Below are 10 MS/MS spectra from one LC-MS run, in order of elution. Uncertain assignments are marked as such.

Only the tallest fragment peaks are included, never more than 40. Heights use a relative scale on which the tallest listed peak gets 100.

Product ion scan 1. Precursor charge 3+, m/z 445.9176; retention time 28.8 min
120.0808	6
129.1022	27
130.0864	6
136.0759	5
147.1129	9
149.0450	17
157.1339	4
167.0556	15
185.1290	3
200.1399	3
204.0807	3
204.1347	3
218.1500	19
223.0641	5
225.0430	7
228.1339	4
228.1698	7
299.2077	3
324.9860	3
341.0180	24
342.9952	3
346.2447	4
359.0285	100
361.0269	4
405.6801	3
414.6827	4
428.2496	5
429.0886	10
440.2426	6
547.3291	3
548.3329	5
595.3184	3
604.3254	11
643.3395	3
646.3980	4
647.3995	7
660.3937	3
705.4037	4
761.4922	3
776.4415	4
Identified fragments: 129.1022 [y1-H2O+], 604.3254 [y12++], 147.1129 [y1+], 440.2426 [prec-NH3+++], 120.0808 [immonium F], 130.0864 [y1-NH3+], 595.3184 [b12++], 204.1347 [y2+]
Suggested sequence: KGTGFGIRDLSGK, probability 0.90

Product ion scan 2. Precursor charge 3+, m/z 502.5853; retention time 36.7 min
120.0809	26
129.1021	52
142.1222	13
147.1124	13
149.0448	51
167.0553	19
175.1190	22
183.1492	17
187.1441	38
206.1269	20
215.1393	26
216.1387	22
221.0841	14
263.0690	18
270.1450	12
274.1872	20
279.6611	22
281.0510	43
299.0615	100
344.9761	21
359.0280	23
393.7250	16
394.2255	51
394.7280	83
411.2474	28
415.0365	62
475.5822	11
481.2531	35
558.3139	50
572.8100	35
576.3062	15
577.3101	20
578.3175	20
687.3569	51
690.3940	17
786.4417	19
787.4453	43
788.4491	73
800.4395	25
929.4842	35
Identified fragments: 687.3569 [y5+], 558.3139 [y4+], 572.8100 [y9++], 481.2531 [prec-CH4SO+++], 929.4842 [y7+], 411.2474 [y3+], 120.0809 [immonium F], 800.4395 [y6+], 175.1190 [y1+], 279.6611 [y4++], 274.1872 [y2+], 206.1269 [y3++], 263.0690 [b2+]
Suggested sequence: M[+15.9949]DVSKEIEFHVR, probability 0.99

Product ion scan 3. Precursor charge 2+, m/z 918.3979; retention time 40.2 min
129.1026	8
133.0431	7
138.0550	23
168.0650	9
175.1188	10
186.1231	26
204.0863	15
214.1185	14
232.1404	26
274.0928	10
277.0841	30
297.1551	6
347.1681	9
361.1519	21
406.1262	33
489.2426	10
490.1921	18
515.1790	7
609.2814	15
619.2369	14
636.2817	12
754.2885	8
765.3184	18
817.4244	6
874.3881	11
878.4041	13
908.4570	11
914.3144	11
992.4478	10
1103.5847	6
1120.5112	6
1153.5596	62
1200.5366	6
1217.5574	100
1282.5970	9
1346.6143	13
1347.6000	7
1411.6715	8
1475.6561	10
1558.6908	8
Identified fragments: 1217.5574 [y11+], 1153.5596 [y11-CH4SO+], 406.1262 [int. M[+15.9949]EE], 277.0841 [int. M[+15.9949]E], 232.1404 [y2+], 186.1231 [a2+], 361.1519 [b3+], 765.3184 [y7+], 490.1921 [b4+], 609.2814 [y11++], 214.1185 [b2+], 619.2369 [b5+], 878.4041 [y8+], 1346.6143 [y12+], 636.2817 [y6+], 489.2426 [y5+], 175.1188 [y1+], 1475.6561 [y13+], 992.4478 [y9+], 347.1681 [y3+], 1282.5970 [y12-CH4SO+], 1558.6908 [y14-CH4SO+], 297.1551 [b3-CH4SO+], 1200.5366 [b10+], 1120.5112 [y10+]
Suggested sequence: NVM[+15.9949]EEPQNLEM[+15.9949]AADGR, probability 0.99

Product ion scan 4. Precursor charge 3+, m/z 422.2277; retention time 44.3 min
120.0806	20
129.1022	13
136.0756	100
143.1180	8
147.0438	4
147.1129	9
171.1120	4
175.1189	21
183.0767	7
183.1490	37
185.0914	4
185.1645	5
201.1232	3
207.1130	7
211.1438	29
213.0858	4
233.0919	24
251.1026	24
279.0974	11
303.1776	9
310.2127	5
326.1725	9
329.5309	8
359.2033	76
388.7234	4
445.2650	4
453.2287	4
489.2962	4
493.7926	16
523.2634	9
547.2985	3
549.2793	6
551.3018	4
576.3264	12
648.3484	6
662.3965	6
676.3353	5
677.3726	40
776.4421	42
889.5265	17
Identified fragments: 136.0756 [immonium Y], 776.4421 [y6+], 677.3726 [y5+], 183.1490 [int. PL-CO], 211.1438 [int. PL], 251.1026 [a2+], 889.5265 [y7+], 493.7926 [y8++], 129.1022 [y1-H2O+], 576.3264 [y4+], 279.0974 [b2+], 326.1725 [int. DPL], 147.1129 [y1+], 329.5309 [y8+++], 310.2127 [int. PLV], 489.2962 [y3+], 185.0914 [int. DP-CO], 213.0858 [int. DP], 445.2650 [y7++], 388.7234 [y6++], 551.3018 [y9++], 201.1232 [int. VT]
Suggested sequence: YDPLVTSWRK, probability 0.99

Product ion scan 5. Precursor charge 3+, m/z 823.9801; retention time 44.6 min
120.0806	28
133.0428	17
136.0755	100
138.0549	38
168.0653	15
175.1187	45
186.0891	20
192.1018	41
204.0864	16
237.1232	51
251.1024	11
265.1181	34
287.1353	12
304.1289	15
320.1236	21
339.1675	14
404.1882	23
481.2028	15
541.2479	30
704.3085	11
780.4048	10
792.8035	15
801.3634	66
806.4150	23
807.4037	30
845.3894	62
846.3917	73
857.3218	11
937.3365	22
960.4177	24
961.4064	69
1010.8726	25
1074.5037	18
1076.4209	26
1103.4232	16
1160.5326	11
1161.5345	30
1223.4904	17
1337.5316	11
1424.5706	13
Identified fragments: 136.0755 [immonium Y], 801.3634 [y6+], 237.1232 [a2+], 175.1187 [y1+], 265.1181 [b2+], 541.2479 [y4+], 120.0806 [immonium F], 1076.4209 [y8+], 1010.8726 [y15++], 404.1882 [y3+], 937.3365 [y14++], 186.0891 [int. GQ], 133.0428 [immonium C(cam)], 1223.4904 [y9+], 304.1289 [b3-H2O+], 792.8035 [y12++], 481.2028 [y7++], 1424.5706 [y11+], 287.1353 [int. TGQ], 704.3085 [y5+], 1337.5316 [y10+], 857.3218 [y13++]
Suggested sequence: YTGQFC[+57.0215]EC[+57.0215]SNFDC[+57.0215]PYHNDR, probability 0.99

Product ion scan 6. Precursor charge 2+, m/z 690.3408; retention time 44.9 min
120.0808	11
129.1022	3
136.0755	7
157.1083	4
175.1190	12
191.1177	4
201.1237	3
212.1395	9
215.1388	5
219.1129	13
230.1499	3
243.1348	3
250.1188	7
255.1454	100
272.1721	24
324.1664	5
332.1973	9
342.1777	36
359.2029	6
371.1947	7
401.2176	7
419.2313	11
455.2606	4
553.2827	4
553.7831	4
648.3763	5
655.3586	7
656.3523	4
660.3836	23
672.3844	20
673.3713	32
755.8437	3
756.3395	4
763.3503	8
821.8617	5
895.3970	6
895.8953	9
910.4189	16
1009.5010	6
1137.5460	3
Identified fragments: 910.4189 [y7+], 175.1190 [y1+], 120.0808 [immonium F], 763.3503 [y6+], 371.1947 [b3+], 215.1388 [a2+], 157.1083 [y1-H2O+], 1137.5460 [y9+], 243.1348 [b2+]
Suggested sequence: LEQVFNC[+57.0215]VNTR, probability 0.99

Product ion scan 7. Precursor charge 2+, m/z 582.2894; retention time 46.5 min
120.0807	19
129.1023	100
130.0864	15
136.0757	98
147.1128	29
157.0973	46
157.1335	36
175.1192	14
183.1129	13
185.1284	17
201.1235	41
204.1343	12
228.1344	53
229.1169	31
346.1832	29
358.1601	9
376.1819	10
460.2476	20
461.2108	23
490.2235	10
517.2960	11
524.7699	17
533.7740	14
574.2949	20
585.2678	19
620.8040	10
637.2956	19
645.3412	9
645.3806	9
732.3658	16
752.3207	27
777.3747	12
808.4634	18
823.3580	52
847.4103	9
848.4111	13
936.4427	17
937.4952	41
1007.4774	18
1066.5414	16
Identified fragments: 129.1023 [a2+], 228.1344 [b3+], 823.3580 [y8+], 157.0973 [b2+], 157.1335 [int. AL-CO], 147.1128 [y1+], 752.3207 [y7+], 637.2956 [y6+], 120.0807 [immonium F], 1007.4774 [y10+], 936.4427 [y9+], 185.1284 [int. AL], 130.0864 [y1-NH3+], 204.1343 [y2+], 376.1819 [y4+], 490.2235 [y5+]
Suggested sequence: GVALADFNGDGK, probability 0.99
Likely co-fragmented peptide: YVHTFGAAYSAIDGNR, charge 3, m/z 581.28; its peaks: 175.1192 [y1+], 346.1832 [y3+], 461.2108 [y4+], 574.2949 [y5+], 732.3658 [y7+], 847.4103 [b8+]

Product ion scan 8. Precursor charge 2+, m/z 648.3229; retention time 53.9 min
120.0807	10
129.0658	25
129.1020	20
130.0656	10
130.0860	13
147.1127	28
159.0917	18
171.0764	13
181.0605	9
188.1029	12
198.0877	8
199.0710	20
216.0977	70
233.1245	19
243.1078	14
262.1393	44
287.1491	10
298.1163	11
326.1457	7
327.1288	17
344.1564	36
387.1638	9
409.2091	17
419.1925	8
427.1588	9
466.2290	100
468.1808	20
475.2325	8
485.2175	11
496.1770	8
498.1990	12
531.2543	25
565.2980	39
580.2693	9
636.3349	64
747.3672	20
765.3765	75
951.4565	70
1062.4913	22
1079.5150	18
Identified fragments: 147.1127 [y1+], 129.1020 [y1-H2O+], 130.0860 [y1-NH3+], 120.0807 [immonium F], 475.2325 [y4+]
Suggested sequence: VPATFFGTPC[+57.0215]AK, probability 0.60 / QNRQLFNC[+57.0215]SK isolated at M+1, probability 0.05

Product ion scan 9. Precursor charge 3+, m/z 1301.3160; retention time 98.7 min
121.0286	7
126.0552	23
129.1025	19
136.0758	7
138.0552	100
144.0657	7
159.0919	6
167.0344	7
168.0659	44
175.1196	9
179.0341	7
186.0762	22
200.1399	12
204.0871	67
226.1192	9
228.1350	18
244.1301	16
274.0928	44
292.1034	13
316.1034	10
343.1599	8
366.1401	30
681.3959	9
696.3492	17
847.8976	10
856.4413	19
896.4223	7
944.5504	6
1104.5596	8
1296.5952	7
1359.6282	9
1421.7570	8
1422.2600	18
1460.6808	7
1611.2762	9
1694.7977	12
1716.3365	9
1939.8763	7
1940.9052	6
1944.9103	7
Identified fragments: 228.1350 [b2+], 696.3492 [y5+], 1694.7977 [y14+], 200.1399 [a2+], 847.8976 [y14++], 1716.3365 [y31++], 1359.6282 [y11+], 175.1196 [y1+], 1611.2762 [y29++], 681.3959 [b6+], 343.1599 [b3+], 1104.5596 [b21++], 896.4223 [y7+], 136.0758 [immonium Y], 1460.6808 [y12+], 1939.8763 [y17+], 159.0919 [immonium W]
Suggested sequence: NLDKPLPDSITEWGVLAISASPHTGFC[+57.0215]VAEPYNFR, probability 0.90

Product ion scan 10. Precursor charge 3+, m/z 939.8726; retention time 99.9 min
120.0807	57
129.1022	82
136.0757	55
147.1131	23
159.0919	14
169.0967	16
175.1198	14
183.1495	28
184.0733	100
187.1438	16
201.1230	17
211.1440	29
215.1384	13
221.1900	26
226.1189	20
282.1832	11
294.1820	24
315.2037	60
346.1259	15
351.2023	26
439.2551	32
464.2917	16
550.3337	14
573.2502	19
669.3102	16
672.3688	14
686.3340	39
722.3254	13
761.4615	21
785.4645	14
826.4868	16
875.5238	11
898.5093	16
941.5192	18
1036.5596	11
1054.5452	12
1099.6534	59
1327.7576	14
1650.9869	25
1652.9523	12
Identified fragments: 129.1022 [y1-H2O+], 315.2037 [y3+], 1099.6534 [y10+], 136.0757 [immonium Y], 686.3340 [b6+], 439.2551 [int. PLID], 1650.9869 [y15+], 147.1131 [y1+], 761.4615 [y7+], 573.2502 [b5+], 201.1230 [y2-NH3+], 669.3102 [b6-NH3+], 346.1259 [b3+], 1327.7576 [y12+], 672.3688 [int. PQIGLY], 550.3337 [y10++], 1054.5452 [b10+], 282.1832 [int. IPA]
Suggested sequence: TDELNIPALSIPLIDLPQIGLYIPAK, probability 0.90

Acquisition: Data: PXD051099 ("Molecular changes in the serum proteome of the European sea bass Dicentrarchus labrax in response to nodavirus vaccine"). Sample: Dicentrarchus labrax. Experimental condition: material: blood serum. Proteins were proteolysed with trypsin. Measurements were performed with Orbitrap Exploris 480 as the instrument.